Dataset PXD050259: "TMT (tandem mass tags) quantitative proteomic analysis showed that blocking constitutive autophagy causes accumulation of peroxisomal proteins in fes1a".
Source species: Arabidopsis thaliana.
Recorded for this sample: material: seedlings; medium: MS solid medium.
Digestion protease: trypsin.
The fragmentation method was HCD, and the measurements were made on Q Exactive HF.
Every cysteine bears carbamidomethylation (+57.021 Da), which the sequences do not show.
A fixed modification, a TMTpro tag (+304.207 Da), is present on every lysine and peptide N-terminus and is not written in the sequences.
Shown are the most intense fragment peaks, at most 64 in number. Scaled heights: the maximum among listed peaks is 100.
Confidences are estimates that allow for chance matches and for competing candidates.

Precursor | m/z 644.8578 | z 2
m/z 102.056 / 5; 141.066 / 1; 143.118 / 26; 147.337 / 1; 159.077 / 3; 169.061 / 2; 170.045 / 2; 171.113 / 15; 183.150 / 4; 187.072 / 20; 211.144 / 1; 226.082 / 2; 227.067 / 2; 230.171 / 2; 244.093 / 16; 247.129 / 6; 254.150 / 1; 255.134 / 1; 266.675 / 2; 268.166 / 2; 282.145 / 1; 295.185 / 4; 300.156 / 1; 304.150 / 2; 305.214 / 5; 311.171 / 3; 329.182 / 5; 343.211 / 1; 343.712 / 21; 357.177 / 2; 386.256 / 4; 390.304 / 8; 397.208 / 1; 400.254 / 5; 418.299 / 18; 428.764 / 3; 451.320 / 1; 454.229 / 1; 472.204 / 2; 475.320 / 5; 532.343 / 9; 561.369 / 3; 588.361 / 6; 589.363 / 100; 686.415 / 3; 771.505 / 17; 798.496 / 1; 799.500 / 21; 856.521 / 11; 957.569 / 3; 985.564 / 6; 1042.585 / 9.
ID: IGGGPLGEGLD [99%]
Calculated monoisotopic mass: 1287.6995 Da
Mass error: +1.2 ppm
Share of listed intensity explained: 83%
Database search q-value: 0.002
Observed mass: 1287.701 Da
Residues whose order the peaks leave open: L10-D11
Annotation: 589.363 b4+, 143.118 int LG-CO, 799.500 b6+, 187.072 int GE, 418.299 b1+, 771.505 a6+, 244.093 int GEG, 171.113 int LG, 856.521 b7+, 1042.585 b9+, 532.343 b3+, 390.304 a1+, 247.129 y2+, 985.564 b8+, 475.320 b2+, 305.214 whole tag, 102.056 imm(E), 183.150 int PL-CO, 686.415 b5+, 159.077 int GE-CO, 957.569 a8+, 561.369 a4+, 357.177 int LGEG, 472.204 y5-H2O+, 268.166 int GPL, 226.082 int GEG-H2O, 169.061 int GE-H2O, 304.150 y3+, 211.144 int PL, 282.145 int LGE-H2O, 397.208 int PLGE, 300.156 int LGE, 454.229 int PLGEG